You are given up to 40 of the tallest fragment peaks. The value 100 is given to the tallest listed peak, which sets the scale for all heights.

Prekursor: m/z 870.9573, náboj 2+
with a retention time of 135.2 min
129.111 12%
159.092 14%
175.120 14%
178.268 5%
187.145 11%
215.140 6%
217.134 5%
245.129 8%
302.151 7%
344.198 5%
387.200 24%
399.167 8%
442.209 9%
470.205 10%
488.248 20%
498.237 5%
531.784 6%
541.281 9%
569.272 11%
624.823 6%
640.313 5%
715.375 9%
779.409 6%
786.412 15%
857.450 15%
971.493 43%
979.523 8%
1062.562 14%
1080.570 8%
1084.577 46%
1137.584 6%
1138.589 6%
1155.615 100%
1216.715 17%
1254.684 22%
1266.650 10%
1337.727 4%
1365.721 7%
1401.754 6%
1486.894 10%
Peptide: ANGPFVALNAANITPDR - possible, 50% or ANGPFVAINAANITPDR - possible, 50%
Neutral mass: 1739.900 Da
Interpreted peaks for the first candidate:
129.111 12% none
159.092 14% none
175.120 14% y1
178.268 5% none
187.145 11% int(IT-CO)
215.140 6% int(IT)
217.134 5% int(PF-CO)
245.129 8% int(PF)
302.151 7% int(GPF)
344.198 5% int(PFV)
387.200 24% y3
399.167 8% none
442.209 9% none
470.205 10% b5-NH3
488.248 20% y4
498.237 5% none
531.784 6% none
541.281 9% none
569.272 11% b6-NH3
624.823 6% none
640.313 5% b7-NH3
715.375 9% y6
779.409 6% none
786.412 15% y7
857.450 15% y8
971.493 43% y9
979.523 8% none
1062.562 14% none
1080.570 8% none
1084.577 46% y10
1137.584 6% none
1138.589 6% y11-NH3
1155.615 100% y11
1216.715 17% none
1254.684 22% y12
1266.650 10% none
1337.727 4% none
1365.721 7% none
1401.754 6% y13
1486.894 10% none

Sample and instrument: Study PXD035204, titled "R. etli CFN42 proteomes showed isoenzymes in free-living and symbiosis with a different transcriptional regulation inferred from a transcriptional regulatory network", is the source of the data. Organism(s): Rhizobium etli CFN 42. Sample conditions: strain: CFN42; material: free-living cells; setting: free-living culture; time: 6 h growth; medium: minimal medium with ammonium chloride and succinate. Protease: trypsin. Instrument: LTQ (fragmentation by HCD).